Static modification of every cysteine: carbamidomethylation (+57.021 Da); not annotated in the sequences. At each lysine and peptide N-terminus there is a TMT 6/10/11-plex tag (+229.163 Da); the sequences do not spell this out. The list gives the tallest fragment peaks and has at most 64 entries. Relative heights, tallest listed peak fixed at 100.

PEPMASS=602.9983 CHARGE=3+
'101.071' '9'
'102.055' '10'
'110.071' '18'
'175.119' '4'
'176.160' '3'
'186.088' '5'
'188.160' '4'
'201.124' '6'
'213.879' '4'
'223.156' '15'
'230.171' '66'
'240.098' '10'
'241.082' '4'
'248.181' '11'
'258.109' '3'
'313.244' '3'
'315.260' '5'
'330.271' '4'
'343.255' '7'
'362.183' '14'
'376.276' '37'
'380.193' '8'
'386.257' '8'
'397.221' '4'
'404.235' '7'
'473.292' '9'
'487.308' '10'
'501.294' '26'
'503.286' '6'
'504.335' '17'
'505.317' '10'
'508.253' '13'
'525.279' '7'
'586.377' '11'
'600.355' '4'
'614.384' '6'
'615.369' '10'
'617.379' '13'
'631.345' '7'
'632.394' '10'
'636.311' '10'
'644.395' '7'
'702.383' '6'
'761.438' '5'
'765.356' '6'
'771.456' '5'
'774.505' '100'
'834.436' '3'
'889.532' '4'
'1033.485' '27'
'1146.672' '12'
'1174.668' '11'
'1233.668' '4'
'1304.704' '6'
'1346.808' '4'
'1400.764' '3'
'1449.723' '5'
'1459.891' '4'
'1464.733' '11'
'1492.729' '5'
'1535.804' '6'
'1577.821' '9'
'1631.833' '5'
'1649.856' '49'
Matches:
- LCAGASEDIREK	confident
Calculated mass: 1805.9711 Da | Matched intensity: 44% | Taxon: Homo sapiens
Labelled peaks:
'101.071' '9' none
'102.055' '10' immonium E
'110.071' '18' none
'175.119' '4' none
'176.160' '3' none
'186.088' '5' none
'188.160' '4' none
'201.124' '6' none
'213.879' '4' none
'223.156' '15' none
'230.171' '66' intact tag
'240.098' '10' none
'241.082' '4' none
'248.181' '11' none
'258.109' '3' none
'313.244' '3' none
'315.260' '5' a1
'330.271' '4' none
'343.255' '7' b1
'362.183' '14' none
'376.276' '37' y1
'380.193' '8' none
'386.257' '8' none
'397.221' '4' none
'404.235' '7' none
'473.292' '9' none
'487.308' '10' y2-H2O
'501.294' '26' none
'503.286' '6' b2
'504.335' '17' none
'505.317' '10' y2
'508.253' '13' none
'525.279' '7' none
'586.377' '11' none
'600.355' '4' none
'614.384' '6' none
'615.369' '10' none
'617.379' '13' none
'631.345' '7' b4
'632.394' '10' none
'636.311' '10' none
'644.395' '7' y3-NH3
'702.383' '6' b5
'761.438' '5' none
'765.356' '6' none
'771.456' '5' none
'774.505' '100' y4
'834.436' '3' none
'889.532' '4' y5
'1033.485' '27' b8
'1146.672' '12' none
'1174.668' '11' none
'1233.668' '4' y9
'1304.704' '6' y10
'1346.808' '4' none
'1400.764' '3' none
'1449.723' '5' none
'1459.891' '4' none
'1464.733' '11' y11
'1492.729' '5' none
'1535.804' '6' none
'1577.821' '9' none
'1631.833' '5' none
'1649.856' '49' none

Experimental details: Species sampled: Homo sapiens. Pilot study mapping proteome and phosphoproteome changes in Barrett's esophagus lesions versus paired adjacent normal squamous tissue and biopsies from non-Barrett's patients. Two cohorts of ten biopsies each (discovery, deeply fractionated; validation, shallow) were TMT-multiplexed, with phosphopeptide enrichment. Experimental condition: material: esophageal biopsy; multiplexed: Barrett's esophagus, paired adjacent normal and non-Barrett's control biopsies. Protease used: trypsin. Mass spectrometer used: Q Exactive HF-X. The software merged each recognised isotope cluster into one peak at charge 1.